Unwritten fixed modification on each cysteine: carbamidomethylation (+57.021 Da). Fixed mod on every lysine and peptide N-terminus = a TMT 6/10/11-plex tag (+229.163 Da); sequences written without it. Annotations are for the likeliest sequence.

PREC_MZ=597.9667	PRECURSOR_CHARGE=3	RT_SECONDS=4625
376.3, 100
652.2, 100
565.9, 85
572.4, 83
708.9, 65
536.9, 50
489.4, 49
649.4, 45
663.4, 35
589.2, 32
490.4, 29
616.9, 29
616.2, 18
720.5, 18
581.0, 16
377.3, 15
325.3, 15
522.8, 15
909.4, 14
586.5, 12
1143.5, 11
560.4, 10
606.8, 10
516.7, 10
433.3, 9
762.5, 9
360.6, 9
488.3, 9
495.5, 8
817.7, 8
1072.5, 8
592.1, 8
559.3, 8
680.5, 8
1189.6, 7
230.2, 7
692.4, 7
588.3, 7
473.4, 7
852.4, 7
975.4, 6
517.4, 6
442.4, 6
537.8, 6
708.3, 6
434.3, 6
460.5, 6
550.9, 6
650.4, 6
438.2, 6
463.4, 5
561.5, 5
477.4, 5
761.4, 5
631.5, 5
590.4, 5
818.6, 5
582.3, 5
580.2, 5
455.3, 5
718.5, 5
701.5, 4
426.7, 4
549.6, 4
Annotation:
376.3 y(1)
652.2 b(9)(2+)
572.4 b(8)(2+)
708.9 b(10)(2+)
536.9 b(7)(2+)
489.4 y(2)
649.4 y(3)
720.5 y(4)
377.3 y(1) iso1
325.3 y(3)(2+)
909.4 b(6)
1143.5 b(8)
1072.5 b(7)
692.4 b(4)
852.4 b(5)
442.4 y(5)(2+)
550.9 y(7)(2+)
650.4 y(3) iso1
455.3 b(6)(2+)
426.7 b(5)(2+)
Proposed sequence: SDM[Oxidation]ICGYACLK (99%)
Chemical formula: C70[13C]8H128N16[15N]2O23S3
Calculated mass: 1790.8771 Da
Precursor error: +0.7 ppm
Bond coverage: 7 of 10
Species: Homo sapiens
Precursor neutral mass: 1790.878 Da

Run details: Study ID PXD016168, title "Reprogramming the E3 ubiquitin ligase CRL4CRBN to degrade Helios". Organism of origin: Homo sapiens. Sample details: run type: fraction series; strain: Jurkat; material: cells; health: T-cell acute lymphoblastic leukemia cell line; time: 4 hours; tmt channels: vehicle (DMSO) x3, ALV1 1 µM, ALV2 1 µM; fraction: 11. The proteins had been digested by trypsin. Mass spectrometer Orbitrap Fusion Lumos, fragmentation CID. Fragment masses are of low resolution, good to about 0.5 m/z.